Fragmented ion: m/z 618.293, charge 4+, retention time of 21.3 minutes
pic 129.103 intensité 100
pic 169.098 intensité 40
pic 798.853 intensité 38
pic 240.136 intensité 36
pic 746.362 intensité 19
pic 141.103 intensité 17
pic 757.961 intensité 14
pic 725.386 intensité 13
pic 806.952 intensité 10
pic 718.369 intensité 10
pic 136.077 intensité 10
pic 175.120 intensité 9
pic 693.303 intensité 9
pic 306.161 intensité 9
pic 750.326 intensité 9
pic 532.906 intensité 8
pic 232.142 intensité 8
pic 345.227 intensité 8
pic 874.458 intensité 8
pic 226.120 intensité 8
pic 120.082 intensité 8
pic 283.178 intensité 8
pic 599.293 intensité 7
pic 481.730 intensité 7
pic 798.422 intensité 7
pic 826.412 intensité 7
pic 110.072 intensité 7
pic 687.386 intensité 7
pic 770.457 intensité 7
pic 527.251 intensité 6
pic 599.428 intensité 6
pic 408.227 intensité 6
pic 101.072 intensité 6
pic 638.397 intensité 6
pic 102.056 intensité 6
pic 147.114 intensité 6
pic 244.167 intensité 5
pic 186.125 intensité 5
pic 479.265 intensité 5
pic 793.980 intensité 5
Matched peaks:
  798.853 y12^2
  746.362 b6
  718.369 a6
  136.077 imm(Y)
  175.120 y1
  693.303 y10^2
  306.161 y2
  750.326 y11^2
  532.906 y12^3
  874.458 b7
  120.082 imm(F)
  599.293 b5
  481.730 y7^2
  101.072 imm(Q)
  102.056 imm(E)
Leading candidate: RQQEGFKPNYMENREQEMR
Estimated confidence: 0.90
Modified residues: none
Bonds covered: 8 of 18
Taxon: Homo sapiens
Observed mass: 2469.143 Da
Order not fixed by the main ion series: R1-G5, Y10-E12, N13-E17

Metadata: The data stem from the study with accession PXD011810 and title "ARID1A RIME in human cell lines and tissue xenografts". The material is from Homo sapiens. Sample details: treatment: BRG1 immunoprecipitation; extract: chromatin-bound proteins (RIME); method: Q Exactive HF, data-dependent MS2, label-free. The protease here was trypsin. Fragmentation was done with HCD.